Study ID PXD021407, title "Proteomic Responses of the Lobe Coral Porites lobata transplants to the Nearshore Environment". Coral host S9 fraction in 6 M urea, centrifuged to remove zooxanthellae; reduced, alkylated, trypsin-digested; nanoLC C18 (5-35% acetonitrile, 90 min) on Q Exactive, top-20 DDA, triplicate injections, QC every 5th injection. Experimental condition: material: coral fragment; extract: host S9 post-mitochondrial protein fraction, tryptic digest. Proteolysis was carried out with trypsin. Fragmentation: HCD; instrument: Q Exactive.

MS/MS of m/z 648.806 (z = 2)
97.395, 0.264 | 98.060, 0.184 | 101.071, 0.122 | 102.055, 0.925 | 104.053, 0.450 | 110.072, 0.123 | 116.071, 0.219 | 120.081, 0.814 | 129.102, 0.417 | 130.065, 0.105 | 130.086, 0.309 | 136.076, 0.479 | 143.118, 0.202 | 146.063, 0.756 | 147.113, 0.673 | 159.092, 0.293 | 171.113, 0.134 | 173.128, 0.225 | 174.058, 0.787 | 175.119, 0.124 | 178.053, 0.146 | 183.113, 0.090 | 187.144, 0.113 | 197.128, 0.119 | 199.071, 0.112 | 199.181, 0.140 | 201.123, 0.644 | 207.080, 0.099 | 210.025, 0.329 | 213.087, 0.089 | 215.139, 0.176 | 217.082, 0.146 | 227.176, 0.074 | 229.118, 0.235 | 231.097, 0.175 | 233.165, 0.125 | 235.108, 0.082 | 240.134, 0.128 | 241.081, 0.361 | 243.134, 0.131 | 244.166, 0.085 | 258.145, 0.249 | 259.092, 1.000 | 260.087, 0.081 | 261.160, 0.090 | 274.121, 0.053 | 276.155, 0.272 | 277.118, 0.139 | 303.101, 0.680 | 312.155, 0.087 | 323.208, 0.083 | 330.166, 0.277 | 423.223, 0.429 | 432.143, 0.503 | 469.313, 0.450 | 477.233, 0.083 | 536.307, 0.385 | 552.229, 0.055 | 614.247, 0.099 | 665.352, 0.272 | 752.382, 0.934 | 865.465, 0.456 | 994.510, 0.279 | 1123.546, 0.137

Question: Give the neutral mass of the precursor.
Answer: 1295.597 Da, which is the difference m/z − 1.00728 multiplied by 2.

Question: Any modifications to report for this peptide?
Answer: Yes. On the peptide: acetylation on the N-terminus.

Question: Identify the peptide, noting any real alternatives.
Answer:
#1 [+42.0106]-MEELSELFEK (confidence 99%)

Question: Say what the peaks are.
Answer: 147.113 y1 +K, 276.155 y2 +E, 423.223 y3 +F, 536.307 y4 +L, 665.352 y5 +E, 752.382 y6 +S, 865.465 y7 +L, 994.510 y8 +E, 1123.546 y9 +E, 174.058 b1 +[+42.0106]-M, 303.101 b2 +E, 432.143 b3 +E, 129.102 y1-18, 130.086 y1-17, 258.145 y2-18, 614.247 b5-18, 146.063 a1, 173.128 internal LS-28, 183.113 internal LS-18, 199.071 internal SE-18, 201.123 internal LS, 215.139 internal EL-28, 217.082 internal SE, 231.097 internal EE-28, 233.165 internal LF-28, 241.081 internal EE-18, 243.134 internal EL, 259.092 internal EE, 261.160 internal LF, 277.118 internal FE, 312.155 internal ELS-18, 330.166 internal ELS, 477.233 internal SELF, 102.055 E immonium, 104.053 M immonium, 120.081 F immonium

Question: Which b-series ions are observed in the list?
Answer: b1, b2 and b3.